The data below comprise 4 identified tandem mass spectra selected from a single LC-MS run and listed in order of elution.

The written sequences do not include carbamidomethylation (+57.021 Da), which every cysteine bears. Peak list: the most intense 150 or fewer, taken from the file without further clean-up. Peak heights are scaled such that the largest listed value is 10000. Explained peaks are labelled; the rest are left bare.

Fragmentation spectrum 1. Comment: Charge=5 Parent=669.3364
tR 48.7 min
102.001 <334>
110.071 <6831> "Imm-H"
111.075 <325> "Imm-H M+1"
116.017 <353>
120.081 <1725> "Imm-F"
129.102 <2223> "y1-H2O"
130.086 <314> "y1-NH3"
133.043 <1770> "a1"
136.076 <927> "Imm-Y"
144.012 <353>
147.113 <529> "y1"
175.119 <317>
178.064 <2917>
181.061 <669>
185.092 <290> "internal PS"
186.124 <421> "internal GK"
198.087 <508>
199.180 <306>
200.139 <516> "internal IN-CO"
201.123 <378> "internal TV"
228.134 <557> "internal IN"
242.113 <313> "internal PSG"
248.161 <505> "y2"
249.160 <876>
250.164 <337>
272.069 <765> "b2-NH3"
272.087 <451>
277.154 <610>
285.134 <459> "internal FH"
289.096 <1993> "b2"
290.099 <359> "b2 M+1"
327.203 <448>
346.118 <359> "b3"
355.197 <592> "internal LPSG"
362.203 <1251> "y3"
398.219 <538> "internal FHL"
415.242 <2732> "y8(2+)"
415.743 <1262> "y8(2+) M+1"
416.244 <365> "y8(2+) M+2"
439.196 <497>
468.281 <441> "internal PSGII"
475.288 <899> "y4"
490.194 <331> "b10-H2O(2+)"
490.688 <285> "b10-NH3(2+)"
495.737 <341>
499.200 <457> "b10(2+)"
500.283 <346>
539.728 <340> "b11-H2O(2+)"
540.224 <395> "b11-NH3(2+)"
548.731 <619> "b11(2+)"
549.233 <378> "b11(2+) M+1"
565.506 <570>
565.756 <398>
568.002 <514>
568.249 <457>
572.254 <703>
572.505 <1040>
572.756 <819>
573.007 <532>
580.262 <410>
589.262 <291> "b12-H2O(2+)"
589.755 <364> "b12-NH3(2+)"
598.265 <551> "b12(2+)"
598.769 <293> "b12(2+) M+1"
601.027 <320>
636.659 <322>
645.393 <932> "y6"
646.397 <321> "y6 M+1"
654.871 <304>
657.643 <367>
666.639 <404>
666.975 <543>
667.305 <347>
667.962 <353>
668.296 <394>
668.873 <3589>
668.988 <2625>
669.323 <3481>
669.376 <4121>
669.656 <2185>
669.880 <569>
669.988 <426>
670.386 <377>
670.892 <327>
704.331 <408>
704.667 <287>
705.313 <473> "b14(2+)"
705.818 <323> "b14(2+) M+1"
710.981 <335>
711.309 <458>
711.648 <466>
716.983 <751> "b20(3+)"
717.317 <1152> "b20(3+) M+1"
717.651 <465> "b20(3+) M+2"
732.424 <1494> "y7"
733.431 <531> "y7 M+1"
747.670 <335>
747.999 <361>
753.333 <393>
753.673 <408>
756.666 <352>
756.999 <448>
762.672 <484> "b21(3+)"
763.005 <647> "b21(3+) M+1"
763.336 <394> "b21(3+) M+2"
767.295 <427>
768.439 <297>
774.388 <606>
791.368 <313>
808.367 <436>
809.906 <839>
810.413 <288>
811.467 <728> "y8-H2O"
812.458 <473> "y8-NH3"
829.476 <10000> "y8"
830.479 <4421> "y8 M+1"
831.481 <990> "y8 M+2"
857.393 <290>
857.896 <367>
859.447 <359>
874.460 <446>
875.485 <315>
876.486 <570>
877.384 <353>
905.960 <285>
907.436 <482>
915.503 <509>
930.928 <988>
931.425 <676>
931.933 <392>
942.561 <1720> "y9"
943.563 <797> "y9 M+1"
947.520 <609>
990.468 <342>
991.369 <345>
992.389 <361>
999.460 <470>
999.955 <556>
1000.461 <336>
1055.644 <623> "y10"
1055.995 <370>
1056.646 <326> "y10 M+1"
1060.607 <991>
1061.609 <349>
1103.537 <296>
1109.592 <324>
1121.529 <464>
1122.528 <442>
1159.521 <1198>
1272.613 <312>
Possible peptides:
* CQGGNNAGHTVVVDGKEYDFHLLPSGIINTK picked at isotope +2 - near certain
Monoisotopic mass: 3339.6306 Da; Backbone bonds with an ion: 16 of 30; Protein's organism: Homo sapiens; Order not fixed by the main ion series: C1-Q2, G4-T10, V13-D14, G15-F20, G26-I27

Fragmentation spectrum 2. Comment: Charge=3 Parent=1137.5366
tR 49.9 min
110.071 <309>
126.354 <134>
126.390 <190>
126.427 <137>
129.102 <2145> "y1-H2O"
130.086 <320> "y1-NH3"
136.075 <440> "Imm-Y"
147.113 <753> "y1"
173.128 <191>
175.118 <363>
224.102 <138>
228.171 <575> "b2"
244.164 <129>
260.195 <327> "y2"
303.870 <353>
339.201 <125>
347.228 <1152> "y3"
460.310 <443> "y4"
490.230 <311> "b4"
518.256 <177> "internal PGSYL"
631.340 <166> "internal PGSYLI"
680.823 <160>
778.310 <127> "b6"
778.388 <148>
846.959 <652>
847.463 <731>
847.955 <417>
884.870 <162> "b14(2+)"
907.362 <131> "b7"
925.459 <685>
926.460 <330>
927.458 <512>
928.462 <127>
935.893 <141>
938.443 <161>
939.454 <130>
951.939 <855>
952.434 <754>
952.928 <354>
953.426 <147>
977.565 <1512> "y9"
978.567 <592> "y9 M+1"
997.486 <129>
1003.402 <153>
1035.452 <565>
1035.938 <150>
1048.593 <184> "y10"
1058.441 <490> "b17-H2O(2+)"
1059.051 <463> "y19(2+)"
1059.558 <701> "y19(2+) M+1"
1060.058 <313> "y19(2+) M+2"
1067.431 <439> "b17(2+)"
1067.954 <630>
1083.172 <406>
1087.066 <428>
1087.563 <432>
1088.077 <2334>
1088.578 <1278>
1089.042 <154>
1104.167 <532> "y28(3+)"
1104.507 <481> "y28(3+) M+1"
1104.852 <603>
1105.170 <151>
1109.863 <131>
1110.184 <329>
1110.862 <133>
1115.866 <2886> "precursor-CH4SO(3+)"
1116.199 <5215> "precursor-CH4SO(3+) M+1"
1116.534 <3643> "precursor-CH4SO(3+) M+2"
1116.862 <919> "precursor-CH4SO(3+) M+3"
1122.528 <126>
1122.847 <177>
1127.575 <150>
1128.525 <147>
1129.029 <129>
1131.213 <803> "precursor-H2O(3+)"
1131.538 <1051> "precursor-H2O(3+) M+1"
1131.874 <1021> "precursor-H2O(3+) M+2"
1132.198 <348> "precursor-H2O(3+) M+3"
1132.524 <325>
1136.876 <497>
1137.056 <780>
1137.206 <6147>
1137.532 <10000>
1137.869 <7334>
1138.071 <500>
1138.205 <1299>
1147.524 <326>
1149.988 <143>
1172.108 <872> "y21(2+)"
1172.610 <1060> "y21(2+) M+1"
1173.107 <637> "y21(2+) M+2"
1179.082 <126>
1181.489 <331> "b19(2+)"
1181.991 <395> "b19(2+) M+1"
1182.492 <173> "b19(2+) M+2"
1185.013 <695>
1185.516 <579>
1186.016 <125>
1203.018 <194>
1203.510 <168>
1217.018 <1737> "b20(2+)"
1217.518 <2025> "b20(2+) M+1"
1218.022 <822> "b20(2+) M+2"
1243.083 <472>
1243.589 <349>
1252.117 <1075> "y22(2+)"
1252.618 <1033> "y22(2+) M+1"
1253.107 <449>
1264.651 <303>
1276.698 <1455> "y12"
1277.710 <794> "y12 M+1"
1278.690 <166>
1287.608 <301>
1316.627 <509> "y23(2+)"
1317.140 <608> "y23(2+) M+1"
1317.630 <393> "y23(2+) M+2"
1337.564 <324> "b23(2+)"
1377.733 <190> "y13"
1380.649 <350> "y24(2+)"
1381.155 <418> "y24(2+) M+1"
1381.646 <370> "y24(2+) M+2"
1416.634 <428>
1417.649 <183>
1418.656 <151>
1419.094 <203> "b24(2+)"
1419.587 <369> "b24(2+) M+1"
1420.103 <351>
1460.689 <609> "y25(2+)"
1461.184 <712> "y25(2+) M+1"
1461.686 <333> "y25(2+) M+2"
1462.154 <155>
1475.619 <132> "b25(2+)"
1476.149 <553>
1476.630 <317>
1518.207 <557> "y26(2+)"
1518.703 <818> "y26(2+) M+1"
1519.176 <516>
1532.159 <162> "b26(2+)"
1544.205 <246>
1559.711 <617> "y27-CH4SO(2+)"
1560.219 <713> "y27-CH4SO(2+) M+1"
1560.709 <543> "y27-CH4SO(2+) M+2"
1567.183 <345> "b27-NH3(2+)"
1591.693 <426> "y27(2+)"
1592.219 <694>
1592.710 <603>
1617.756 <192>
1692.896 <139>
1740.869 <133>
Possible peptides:
* VKM(+15.99)DCQECPEGYRVTYTPMAPGSYLISIK picked at isotope +1 - near certain
Monoisotopic mass: 3408.5862 Da; Backbone bonds with an ion: 20 of 28; Protein's organism: Homo sapiens; Order not fixed by the main ion series: P9-E10, G11-V14, T15-Y16, P18-M19, P21-S23

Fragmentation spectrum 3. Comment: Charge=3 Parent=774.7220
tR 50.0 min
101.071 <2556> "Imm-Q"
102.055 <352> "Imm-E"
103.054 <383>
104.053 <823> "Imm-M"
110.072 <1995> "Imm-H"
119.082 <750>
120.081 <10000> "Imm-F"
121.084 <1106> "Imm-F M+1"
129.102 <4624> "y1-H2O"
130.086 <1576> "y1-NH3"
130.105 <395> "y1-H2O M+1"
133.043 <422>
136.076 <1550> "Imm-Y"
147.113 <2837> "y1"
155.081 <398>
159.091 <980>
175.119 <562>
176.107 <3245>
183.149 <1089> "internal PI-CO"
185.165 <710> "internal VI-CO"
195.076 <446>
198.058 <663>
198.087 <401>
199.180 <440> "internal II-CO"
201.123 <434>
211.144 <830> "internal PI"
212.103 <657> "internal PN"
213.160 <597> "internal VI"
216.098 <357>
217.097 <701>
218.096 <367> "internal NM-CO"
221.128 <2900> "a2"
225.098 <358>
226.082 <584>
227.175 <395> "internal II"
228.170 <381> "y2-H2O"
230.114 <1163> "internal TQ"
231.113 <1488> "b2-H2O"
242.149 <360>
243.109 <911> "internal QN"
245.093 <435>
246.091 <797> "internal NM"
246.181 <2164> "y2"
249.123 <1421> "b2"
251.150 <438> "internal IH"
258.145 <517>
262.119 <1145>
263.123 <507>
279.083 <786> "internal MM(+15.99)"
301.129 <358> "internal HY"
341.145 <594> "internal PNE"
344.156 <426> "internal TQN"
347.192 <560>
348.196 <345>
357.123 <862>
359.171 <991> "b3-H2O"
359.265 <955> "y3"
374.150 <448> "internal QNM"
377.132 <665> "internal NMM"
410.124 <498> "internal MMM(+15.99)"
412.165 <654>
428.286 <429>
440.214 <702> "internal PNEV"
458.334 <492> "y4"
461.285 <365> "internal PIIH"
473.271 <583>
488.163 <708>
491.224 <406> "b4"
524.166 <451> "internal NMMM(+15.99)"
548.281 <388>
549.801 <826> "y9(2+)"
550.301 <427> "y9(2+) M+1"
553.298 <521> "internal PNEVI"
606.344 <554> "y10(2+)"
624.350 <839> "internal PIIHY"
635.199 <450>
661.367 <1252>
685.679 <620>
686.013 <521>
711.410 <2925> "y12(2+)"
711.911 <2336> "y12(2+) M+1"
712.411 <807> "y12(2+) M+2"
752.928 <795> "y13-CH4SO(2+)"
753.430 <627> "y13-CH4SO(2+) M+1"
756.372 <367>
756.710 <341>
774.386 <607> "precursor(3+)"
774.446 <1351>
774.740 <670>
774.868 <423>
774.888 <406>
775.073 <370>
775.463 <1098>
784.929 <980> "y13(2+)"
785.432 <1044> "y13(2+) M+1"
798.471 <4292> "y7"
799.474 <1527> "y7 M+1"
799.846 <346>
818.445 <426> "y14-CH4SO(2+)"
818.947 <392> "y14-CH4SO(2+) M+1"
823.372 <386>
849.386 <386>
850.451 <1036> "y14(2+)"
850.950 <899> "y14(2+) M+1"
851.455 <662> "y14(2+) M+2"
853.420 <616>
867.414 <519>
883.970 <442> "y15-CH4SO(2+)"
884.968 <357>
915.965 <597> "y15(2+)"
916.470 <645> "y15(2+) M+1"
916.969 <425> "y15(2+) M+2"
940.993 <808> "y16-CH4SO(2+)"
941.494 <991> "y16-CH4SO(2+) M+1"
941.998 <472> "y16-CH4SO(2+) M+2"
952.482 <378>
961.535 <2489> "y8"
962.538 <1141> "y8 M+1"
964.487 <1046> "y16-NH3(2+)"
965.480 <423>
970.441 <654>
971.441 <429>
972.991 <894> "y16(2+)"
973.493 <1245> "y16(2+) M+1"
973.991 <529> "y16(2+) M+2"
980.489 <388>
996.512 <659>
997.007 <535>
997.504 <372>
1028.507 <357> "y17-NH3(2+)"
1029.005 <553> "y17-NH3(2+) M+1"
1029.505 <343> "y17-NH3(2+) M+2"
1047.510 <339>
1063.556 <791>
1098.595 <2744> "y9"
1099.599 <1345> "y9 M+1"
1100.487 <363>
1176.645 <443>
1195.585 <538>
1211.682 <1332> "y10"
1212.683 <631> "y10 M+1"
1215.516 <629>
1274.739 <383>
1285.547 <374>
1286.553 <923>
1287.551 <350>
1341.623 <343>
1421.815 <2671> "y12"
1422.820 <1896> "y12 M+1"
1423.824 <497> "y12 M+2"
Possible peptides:
* FTQNMMM(+15.99)PIIHYPNEVIVK picked at isotope +1 - very likely
* FTQNMM(+15.99)MPIIHYPNEVIVK picked at isotope +1 - long shot
These differ only in where the modification sits.
Monoisotopic mass: 2320.1418 Da; Backbone bonds with an ion: 14 of 18; Protein's organism: Homo sapiens; Order not fixed by the main ion series: F1-T2, P8-I9, P13-E15

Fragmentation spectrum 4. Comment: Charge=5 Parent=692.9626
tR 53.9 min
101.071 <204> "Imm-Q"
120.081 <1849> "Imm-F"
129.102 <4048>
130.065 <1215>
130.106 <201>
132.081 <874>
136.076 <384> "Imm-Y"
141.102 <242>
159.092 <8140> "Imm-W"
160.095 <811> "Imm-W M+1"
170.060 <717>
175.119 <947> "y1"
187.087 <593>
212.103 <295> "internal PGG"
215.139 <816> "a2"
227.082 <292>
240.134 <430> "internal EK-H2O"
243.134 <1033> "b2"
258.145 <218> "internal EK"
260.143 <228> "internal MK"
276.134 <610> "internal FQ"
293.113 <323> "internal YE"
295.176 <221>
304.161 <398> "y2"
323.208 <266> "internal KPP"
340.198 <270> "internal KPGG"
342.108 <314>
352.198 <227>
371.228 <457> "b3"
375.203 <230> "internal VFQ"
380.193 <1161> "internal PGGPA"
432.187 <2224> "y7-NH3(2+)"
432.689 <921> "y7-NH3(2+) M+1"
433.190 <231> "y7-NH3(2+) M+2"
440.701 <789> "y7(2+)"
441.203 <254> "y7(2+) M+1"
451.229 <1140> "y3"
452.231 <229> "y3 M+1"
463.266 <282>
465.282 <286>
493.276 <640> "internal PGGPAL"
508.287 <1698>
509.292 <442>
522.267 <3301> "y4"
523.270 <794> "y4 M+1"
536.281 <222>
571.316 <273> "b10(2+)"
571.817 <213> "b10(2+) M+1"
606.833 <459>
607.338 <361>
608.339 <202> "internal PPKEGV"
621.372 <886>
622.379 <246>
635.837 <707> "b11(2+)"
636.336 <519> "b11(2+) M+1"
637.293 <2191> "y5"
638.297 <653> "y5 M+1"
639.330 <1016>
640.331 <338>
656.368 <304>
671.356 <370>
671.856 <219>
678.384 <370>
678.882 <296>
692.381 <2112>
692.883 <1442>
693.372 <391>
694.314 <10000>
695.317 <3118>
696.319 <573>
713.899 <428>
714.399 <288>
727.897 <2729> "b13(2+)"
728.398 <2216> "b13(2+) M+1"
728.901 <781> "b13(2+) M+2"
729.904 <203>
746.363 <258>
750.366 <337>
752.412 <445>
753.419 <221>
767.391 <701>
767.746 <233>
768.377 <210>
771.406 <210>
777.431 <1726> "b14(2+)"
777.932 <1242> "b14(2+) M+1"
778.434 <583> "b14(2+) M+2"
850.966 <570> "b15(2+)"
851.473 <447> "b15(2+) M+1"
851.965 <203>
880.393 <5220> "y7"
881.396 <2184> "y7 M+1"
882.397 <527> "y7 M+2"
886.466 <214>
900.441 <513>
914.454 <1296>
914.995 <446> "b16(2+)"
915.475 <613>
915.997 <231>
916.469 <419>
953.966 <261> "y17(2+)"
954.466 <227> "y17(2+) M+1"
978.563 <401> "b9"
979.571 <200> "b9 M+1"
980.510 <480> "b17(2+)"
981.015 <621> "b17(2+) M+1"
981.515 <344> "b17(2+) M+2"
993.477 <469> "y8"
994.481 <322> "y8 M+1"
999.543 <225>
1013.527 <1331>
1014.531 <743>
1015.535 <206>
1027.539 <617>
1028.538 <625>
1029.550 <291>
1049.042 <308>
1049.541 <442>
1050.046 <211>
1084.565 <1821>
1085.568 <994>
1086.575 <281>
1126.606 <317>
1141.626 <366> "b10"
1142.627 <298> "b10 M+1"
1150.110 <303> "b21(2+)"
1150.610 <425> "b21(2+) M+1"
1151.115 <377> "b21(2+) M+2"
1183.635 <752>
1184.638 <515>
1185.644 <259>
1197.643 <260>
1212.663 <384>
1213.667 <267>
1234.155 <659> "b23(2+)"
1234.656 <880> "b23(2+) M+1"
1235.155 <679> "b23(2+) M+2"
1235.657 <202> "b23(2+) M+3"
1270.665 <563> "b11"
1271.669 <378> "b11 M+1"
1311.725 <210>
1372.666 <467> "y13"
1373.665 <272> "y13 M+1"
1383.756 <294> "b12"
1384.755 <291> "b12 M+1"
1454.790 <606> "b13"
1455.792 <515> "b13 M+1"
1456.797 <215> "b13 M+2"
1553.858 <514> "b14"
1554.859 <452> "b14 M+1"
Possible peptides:
* LEKPPKEGVYELAVFQMKPGGPALWGDAFER picked at isotope +1 - near certain
Monoisotopic mass: 3458.7697 Da; Backbone bonds with an ion: 20 of 30; Protein's organism: Homo sapiens; Order not fixed by the main ion series: L1-E2, P4-V9, P19-G21, P22-A23, W25-G26

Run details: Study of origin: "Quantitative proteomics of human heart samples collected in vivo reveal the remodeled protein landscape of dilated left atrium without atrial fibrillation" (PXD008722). Organism(s): Homo sapiens. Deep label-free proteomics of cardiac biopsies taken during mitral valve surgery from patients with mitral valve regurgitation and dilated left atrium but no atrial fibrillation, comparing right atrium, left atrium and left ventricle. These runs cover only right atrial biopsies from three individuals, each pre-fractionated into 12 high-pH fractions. Digestion enzyme: trypsin. The measurements used Q Exactive as the mass spectrometer and HCD for fragmentation.